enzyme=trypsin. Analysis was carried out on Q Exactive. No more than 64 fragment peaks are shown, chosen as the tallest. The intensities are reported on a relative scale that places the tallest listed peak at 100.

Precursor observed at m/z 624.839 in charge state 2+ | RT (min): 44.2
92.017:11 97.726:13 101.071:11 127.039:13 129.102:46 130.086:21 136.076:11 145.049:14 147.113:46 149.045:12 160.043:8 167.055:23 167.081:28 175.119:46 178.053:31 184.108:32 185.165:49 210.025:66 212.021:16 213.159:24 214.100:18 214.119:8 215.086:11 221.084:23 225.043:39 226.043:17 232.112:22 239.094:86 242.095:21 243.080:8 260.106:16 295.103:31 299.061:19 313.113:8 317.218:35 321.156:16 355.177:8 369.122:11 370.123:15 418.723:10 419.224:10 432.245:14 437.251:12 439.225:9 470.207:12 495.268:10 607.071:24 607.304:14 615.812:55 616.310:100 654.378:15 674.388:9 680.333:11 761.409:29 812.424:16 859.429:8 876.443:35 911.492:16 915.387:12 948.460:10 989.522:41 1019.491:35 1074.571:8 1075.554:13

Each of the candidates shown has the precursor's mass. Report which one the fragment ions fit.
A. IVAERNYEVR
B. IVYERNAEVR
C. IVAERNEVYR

C - IVAERNEVYR.

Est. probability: 99%
Fragment annotation: 136.076: Y immonium; 175.119: y1; 185.165: a2; 213.159: b2; 321.156: y2-NH3; 418.723: y6 2+; 419.224: y6 2+ iso1; 437.251: y3; 680.333: y5; 812.424: b7; 911.492: b8; 948.460: y7-NH3; 1019.491: y8-NH3; 1074.571: b9